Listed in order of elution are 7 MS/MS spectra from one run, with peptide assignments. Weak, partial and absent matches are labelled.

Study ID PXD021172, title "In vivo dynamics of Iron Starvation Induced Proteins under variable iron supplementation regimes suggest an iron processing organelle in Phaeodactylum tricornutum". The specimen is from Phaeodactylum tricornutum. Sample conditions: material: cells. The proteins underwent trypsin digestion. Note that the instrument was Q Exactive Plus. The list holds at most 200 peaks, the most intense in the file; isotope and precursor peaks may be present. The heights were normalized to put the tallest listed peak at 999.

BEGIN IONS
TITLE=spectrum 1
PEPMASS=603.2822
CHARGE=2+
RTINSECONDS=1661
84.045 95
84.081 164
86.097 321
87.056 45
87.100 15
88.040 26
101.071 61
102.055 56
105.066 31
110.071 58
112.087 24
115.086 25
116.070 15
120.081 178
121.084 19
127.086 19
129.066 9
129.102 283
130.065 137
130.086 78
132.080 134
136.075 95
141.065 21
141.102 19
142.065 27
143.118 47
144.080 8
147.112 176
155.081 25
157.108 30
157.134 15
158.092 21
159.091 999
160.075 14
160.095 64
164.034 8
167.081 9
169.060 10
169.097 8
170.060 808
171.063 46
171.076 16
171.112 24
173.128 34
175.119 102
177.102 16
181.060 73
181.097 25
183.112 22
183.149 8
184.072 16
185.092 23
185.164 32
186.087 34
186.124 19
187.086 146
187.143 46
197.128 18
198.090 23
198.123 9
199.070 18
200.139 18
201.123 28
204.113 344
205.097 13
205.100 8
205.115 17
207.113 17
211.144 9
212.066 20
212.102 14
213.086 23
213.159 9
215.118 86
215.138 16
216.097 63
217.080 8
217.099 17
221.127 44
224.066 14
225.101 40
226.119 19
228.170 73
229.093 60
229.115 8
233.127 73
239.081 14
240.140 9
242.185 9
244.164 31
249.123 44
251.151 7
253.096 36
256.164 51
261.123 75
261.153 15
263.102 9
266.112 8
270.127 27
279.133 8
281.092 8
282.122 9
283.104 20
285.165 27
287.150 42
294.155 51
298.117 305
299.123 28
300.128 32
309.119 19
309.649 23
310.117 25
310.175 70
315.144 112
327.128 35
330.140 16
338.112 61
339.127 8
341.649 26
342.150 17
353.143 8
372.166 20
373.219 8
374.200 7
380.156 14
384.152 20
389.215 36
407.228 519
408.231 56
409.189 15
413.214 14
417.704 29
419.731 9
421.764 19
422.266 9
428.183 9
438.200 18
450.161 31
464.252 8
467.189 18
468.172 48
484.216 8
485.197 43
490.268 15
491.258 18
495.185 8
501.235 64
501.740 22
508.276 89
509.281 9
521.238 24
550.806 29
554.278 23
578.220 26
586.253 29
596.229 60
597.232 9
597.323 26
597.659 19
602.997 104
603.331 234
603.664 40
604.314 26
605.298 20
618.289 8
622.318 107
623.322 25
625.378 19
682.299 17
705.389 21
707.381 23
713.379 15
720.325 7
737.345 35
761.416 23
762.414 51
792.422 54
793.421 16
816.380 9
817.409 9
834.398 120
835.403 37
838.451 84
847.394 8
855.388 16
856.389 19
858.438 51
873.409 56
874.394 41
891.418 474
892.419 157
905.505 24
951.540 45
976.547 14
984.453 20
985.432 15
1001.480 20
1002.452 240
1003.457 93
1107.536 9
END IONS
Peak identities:
- y_1, 147.112
- y_2, 310.175
- y_3, 407.228
- y_4, 508.276
- y_5, 622.318
- y_6, 737.345
- y_7, 834.398
- y_7^2, 417.704
- y_8, 891.418
- b_2, 315.144
- b_3, 372.166
- y_1-18, 129.102
- y_1-17, 130.086
- y_3-18, 389.215
- y_4-18, 490.268
- y_5-17, 605.298
- y_6-17, 720.325
- y_7-18, 816.380
- y_7-17^2, 409.189
- y_8-18, 873.409
- y_8-17, 874.394
- y_9-17, 1002.452
- y_9-18^2, 501.235
- b_2-17, 298.117
- a_2, 287.150
- int(GP-28), 127.086
- int(GP), 155.081
- int(QG-28), 158.092
- int(PD-28), 185.092
- int(QG), 186.087
- int(PD), 213.086
- int(NT), 216.097
- int(PY-28), 233.127
- int(PY), 261.123
- int(PDN), 327.128
- int(GPDN), 384.152
- imm Q-17, 84.045
- imm K-17, 84.081
- imm N, 87.056
- imm D, 88.040
- imm Q, 101.071
- imm Y, 136.075
- imm W, 159.091
- imm W M+1, 160.095
- int(NT) M+1, 217.099
- b_2-17 M+1, 299.123
- y_3 M+1, 408.231
- y_9-18^2 M+1, 501.740
- y_4 M+1, 509.281
- y_5 M+1, 623.322
- y_7 M+1, 835.403
- y_8 M+1, 892.419
- y_9-17 M+1, 1003.457
Assignment: WQGPDNTPYK - high
Modifications: none
Formula: C55H76N14O17
Observed mass: 1204.550 Da

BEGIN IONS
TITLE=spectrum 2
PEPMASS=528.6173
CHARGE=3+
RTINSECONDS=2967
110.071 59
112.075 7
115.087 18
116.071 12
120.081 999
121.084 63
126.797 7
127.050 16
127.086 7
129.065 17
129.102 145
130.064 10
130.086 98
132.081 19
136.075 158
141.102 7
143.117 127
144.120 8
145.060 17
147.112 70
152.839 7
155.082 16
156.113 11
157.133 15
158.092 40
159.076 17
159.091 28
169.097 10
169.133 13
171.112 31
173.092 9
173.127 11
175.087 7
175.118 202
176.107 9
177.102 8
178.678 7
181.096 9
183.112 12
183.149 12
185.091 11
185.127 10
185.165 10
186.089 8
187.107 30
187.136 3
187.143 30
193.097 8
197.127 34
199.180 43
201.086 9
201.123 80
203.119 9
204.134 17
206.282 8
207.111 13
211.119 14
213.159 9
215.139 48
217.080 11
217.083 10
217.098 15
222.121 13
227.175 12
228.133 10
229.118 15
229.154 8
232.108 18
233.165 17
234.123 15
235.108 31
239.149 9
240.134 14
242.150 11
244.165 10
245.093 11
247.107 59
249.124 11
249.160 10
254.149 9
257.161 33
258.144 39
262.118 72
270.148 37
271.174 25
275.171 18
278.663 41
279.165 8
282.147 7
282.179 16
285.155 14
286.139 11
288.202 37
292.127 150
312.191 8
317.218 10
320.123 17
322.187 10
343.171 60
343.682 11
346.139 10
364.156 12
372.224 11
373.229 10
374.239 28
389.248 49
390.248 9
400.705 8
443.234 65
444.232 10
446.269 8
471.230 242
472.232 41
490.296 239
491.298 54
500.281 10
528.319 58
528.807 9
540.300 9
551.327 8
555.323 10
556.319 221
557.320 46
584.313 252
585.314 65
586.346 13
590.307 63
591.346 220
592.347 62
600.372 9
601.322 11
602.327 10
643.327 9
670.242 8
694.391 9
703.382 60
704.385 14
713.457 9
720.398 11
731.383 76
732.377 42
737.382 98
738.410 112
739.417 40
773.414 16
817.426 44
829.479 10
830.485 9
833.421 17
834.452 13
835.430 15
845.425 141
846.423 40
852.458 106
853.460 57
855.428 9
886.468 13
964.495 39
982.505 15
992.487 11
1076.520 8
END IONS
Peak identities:
- y_1, 175.118
- y_2, 288.202
- y_3, 389.248
- y_4, 490.296
- y_5, 591.346
- y_6, 738.410
- y_7, 852.458
- b_3, 343.171
- b_4, 471.230
- b_5, 584.313
- b_6, 731.383
- b_7, 845.425
- b_8, 992.487
- y_1-17, 158.092
- y_2-17, 271.174
- y_3-17, 372.224
- y_6-18, 720.398
- y_7-18, 834.452
- y_7-17, 835.430
- y_8-17, 982.505
- b_2-17, 211.119
- b_9-17, 1076.520
- a_4, 443.234
- a_5, 556.319
- a_6, 703.382
- a_7, 817.426
- a_8, 964.495
- int(TL-28), 187.143
- int(TL-18), 197.127
- int(TL), 215.139
- int(FN-28), 234.123
- int(QI), 242.150
- int(FT), 249.124
- int(FN), 262.118
- imm F, 120.081
- imm F M+1, 121.084
- y_3 M+1, 390.248
- b_4 M+1, 472.232
- y_4 M+1, 491.298
- a_5 M+1, 557.320
- b_5 M+1, 585.314
- y_5 M+1, 592.347
- a_6 M+1, 704.385
- y_6 M+1, 739.417
- b_7 M+1, 846.423
- y_7 M+1, 853.460
Assignment: ARDQIFNFTTTLR isolated at M+1 - high
Modifications: none
Formula: C70H111N21O21
Observed mass: 1582.830 Da (M+1 peak)

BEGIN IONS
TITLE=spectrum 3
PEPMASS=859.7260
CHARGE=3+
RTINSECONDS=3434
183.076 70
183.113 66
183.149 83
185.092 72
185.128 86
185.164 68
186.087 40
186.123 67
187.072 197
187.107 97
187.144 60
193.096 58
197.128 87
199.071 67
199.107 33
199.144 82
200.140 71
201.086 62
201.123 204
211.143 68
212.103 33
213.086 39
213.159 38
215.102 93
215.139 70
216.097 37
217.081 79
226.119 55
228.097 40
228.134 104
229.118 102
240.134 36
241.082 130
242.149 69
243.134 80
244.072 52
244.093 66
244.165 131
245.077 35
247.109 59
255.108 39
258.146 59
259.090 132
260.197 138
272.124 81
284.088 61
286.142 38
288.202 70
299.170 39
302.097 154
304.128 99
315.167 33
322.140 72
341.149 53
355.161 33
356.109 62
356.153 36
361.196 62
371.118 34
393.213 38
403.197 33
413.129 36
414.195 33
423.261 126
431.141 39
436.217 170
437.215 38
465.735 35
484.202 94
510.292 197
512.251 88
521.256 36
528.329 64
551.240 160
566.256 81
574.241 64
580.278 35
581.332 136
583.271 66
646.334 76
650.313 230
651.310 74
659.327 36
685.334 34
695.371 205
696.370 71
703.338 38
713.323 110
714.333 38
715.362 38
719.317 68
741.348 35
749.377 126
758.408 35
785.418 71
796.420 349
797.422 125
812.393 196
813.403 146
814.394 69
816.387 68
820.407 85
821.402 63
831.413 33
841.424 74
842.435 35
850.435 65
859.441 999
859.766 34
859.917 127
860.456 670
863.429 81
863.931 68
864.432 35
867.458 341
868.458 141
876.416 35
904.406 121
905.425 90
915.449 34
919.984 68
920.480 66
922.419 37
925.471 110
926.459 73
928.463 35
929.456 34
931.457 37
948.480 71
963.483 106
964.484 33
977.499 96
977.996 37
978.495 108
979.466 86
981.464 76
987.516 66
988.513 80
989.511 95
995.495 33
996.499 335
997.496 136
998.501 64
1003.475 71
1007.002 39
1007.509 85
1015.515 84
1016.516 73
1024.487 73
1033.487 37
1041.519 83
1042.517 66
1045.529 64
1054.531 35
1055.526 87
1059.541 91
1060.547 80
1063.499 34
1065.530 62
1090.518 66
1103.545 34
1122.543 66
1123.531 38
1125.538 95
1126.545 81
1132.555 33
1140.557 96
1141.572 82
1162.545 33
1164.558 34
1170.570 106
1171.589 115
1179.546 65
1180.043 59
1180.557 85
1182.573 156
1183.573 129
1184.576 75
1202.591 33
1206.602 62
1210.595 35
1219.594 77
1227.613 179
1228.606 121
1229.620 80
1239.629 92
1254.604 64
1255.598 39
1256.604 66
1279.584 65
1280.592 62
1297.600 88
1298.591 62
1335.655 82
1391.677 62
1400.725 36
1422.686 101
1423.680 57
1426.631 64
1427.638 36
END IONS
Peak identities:
- y_2, 260.197
- y_3, 423.261
- y_4, 510.292
- y_5, 581.332
- y_6, 695.371
- y_7, 796.420
- y_8, 867.458
- y_9, 996.499
- y_10, 1125.538
- y_11, 1182.573
- y_12, 1297.600
- y_13, 1426.631
- b_2, 215.102
- b_3, 272.124
- b_9, 922.419
- b_12, 1279.584
- y_8-17, 850.435
- y_9-18, 978.495
- y_9-17, 979.466
- y_11-18, 1164.558
- b_6-18, 583.271
- b_9-18, 904.406
- b_10-18, 1003.475
- a_2, 187.107
- int(SLG-18), 240.134
- int(SLG), 258.146
- int(DGE-18), 284.088
- int(DGE), 302.097
- int(GYT-18), 304.128
- int(GYT), 322.140
- int(EEDG), 431.141
- y_6 M+1, 696.370
- y_7 M+1, 797.422
- y_8 M+1, 868.458
- y_9 M+1, 997.496
- y_9 M+2, 998.501
- y_10 M+1, 1126.545
- y_11 M+1, 1183.573
- y_11 M+2, 1184.576
- b_12 M+1, 1280.592
- y_13 M+1, 1427.638
Assignment: VDGESLGYTVEEDGEEATNASYIK isolated at M+1 - high
Modifications: none
Formula: C109H166N26O46
Observed mass: 2576.156 Da (M+1 peak)

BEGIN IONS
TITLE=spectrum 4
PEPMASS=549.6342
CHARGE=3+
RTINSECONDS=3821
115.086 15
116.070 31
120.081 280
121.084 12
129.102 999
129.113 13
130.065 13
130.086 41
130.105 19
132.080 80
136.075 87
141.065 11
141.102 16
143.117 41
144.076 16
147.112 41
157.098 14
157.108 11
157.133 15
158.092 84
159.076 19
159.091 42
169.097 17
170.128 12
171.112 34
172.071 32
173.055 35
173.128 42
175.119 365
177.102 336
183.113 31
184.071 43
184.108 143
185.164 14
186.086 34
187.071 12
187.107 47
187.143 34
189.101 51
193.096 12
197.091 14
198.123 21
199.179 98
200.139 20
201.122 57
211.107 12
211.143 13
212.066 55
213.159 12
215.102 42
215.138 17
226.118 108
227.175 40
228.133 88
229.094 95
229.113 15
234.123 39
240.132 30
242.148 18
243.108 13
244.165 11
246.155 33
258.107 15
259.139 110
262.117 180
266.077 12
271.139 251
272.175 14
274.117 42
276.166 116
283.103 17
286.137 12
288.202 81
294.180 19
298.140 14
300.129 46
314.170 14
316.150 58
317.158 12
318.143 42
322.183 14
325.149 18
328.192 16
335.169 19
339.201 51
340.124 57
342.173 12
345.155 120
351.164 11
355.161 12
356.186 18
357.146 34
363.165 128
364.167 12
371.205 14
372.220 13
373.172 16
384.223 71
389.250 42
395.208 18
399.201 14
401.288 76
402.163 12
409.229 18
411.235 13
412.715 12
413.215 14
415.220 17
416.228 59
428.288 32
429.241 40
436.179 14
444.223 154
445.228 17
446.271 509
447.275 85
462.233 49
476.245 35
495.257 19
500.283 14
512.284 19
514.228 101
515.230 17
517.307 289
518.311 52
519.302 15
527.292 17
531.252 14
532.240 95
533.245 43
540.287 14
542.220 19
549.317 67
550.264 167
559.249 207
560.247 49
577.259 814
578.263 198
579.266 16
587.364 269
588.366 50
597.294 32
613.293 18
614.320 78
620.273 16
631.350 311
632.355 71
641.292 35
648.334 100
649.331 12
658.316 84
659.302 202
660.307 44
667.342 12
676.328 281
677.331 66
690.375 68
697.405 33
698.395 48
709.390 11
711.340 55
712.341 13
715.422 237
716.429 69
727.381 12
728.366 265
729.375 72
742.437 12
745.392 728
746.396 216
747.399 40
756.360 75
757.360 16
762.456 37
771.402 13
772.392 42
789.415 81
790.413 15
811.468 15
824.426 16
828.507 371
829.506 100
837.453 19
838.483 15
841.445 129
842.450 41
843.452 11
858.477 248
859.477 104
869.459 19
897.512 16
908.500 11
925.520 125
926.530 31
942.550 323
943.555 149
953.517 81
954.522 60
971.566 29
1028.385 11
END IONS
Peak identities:
- y_1, 175.119
- y_2, 276.166
- y_3, 389.250
- y_4, 446.271
- y_5, 517.307
- y_6, 631.350
- y_7, 745.392
- y_8, 858.477
- y_9, 971.566
- b_2, 262.117
- b_3, 363.165
- b_4, 462.233
- b_5, 577.259
- b_6, 676.328
- b_7, 789.415
- y_1-18, 157.108
- y_1-17, 158.092
- y_2-17, 259.139
- y_3-17, 372.220
- y_4-17, 429.241
- y_5-17, 500.283
- y_6-17, 614.320
- y_7-18, 727.381
- y_7-17, 728.366
- y_8-17, 841.445
- b_3-18, 345.155
- b_4-18, 444.223
- b_5-18, 559.249
- b_6-18, 658.316
- b_7-18, 771.402
- a_1, 177.102
- a_2, 234.123
- a_3, 335.169
- a_6, 648.334
- int(GT-18), 141.065
- int(GI-28), 143.117
- int(GT), 159.076
- int(GI), 171.112
- int(TV-28), 173.128
- int(TV-18), 183.113
- int(VL-28), 185.164
- int(NA), 186.086
- int(VD-28), 187.107
- int(IT-28), 187.143
- int(LI-28), 199.179
- int(IN-28), 200.139
- int(TV), 201.122
- int(VL), 213.159
- int(VD), 215.102
- int(IT), 215.138
- int(LI), 227.175
- int(IN), 228.133
- int(NN), 229.094
- int(AGI), 242.148
- int(NAG), 243.108
- int(TVD-18), 298.140
- int(NNA), 300.129
- int(VDV), 314.170
- int(TVD), 316.150
- int(INN), 342.173
- int(GTVD), 373.172
- int(INNA), 413.215
- int(TVDV), 415.220
- imm F, 120.081
- imm R, 129.113
- imm F M+1, 121.084
- b_3 M+1, 364.167
- b_4-18 M+1, 445.228
- y_4 M+1, 447.275
- y_5 M+1, 518.311
- b_5-18 M+1, 560.247
- b_5 M+1, 578.263
- b_5 M+2, 579.266
- y_6 M+1, 632.355
- a_6 M+1, 649.331
- b_6 M+1, 677.331
- y_7-17 M+1, 729.375
- y_7 M+1, 746.396
- y_7 M+2, 747.399
- b_7 M+1, 790.413
- y_8-17 M+1, 842.450
- y_8-17 M+2, 843.452
- y_8 M+1, 859.477
Assignment: [+57.0215]-FGTVDVLINNAGITR - medium
Observed mass: 1645.881 Da

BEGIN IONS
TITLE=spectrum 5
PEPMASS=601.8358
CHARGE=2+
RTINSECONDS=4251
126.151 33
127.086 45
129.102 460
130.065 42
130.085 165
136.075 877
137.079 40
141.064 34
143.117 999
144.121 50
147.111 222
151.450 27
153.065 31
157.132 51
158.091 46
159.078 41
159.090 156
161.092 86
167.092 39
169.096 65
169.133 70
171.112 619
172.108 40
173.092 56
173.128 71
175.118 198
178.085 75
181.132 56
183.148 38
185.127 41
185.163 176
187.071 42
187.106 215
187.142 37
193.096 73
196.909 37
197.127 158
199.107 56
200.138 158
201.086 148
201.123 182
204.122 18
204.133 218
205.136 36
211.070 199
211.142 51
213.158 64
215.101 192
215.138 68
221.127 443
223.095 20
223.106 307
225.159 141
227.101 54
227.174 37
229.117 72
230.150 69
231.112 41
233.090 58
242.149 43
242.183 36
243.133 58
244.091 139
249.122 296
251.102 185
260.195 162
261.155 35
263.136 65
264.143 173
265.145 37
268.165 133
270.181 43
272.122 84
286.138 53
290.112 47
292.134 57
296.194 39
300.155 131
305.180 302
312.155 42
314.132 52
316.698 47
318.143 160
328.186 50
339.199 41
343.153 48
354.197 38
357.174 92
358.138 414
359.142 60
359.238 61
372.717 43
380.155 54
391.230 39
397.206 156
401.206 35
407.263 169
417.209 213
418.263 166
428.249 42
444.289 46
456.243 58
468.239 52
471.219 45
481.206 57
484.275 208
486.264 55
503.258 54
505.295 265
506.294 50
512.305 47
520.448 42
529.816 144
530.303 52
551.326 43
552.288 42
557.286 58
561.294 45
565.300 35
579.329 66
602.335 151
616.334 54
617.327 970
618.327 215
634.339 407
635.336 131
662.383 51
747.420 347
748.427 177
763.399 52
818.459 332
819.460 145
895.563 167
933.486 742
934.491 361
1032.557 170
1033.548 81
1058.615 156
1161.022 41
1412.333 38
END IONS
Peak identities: none made
Assignment: no reliable match
Observed mass: 1201.657 Da

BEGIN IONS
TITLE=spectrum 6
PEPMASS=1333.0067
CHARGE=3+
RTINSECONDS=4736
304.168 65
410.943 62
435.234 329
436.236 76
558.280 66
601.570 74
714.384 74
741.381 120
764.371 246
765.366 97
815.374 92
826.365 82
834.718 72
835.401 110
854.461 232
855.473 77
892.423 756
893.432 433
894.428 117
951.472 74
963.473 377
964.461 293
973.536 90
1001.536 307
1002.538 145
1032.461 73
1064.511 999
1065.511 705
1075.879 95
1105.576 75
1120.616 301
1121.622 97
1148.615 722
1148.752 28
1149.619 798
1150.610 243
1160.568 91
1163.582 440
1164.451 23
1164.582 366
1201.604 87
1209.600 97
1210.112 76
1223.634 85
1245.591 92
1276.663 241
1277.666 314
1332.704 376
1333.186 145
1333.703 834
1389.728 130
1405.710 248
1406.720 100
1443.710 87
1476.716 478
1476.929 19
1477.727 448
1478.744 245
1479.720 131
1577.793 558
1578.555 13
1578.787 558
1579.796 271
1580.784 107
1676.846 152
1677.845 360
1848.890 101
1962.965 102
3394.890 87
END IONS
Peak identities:
- y_3, 435.234
- y_6, 764.371
- y_7, 835.401
- y_8, 892.423
- y_9, 963.473
- y_10, 1064.511
- y_11, 1163.582
- y_12, 1276.663
- y_13, 1405.710
- y_14, 1476.716
- y_15, 1577.793
- y_16, 1676.846
- b_7, 741.381
- b_8, 854.461
- b_9, 1001.536
- b_10, 1148.615
- b_13, 1389.728
- b_17, 1848.890
- b_18, 1962.965
- b_23^2, 1209.600
- a_10, 1120.616
- y_3 M+1, 436.236
- y_8 M+1, 893.432
- y_8 M+2, 894.428
- b_9 M+1, 1002.538
- y_10 M+1, 1065.511
- a_10 M+1, 1121.622
- b_10 M+1, 1149.619
- y_11 M+1, 1164.582
- b_23^2 M+1, 1210.112
- y_12 M+1, 1277.666
- y_13 M+1, 1406.720
- y_14 M+1, 1477.727
- y_15 M+1, 1578.787
- y_15 M+2, 1579.796
- y_16 M+1, 1677.845
Assignment: TRPETGVLFFPGSSPFQNADGLVTAELVTAGASNQPYR isolated at M+2 - fairly high
Modifications: none
Formula: C178H272N48O57
Observed mass: 3995.998 Da (M+2 peak)

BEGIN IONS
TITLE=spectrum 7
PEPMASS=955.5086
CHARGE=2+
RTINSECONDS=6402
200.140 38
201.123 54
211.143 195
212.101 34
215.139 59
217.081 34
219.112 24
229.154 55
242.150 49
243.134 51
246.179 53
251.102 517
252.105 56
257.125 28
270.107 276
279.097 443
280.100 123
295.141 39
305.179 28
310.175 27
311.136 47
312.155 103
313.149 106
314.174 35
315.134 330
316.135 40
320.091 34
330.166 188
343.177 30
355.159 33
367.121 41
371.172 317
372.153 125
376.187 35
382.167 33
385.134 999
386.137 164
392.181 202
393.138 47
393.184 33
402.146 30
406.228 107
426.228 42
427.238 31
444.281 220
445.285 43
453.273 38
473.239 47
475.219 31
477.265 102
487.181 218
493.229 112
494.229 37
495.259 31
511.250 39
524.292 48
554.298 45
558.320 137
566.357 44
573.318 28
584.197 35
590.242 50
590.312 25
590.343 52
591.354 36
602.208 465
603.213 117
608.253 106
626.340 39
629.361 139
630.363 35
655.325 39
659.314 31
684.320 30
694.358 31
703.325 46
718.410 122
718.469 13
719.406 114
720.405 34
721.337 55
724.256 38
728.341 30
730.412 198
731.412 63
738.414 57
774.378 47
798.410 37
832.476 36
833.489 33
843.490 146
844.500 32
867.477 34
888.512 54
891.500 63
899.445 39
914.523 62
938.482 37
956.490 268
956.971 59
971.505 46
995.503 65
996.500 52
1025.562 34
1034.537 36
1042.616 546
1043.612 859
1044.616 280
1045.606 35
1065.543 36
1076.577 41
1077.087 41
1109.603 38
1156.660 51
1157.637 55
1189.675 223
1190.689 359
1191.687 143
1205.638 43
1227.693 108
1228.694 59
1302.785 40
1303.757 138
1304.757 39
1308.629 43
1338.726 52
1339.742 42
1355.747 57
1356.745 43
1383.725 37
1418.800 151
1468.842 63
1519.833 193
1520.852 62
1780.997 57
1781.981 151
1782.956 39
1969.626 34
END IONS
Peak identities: none made
Assignment: unknown
Observed mass: 1909.003 Da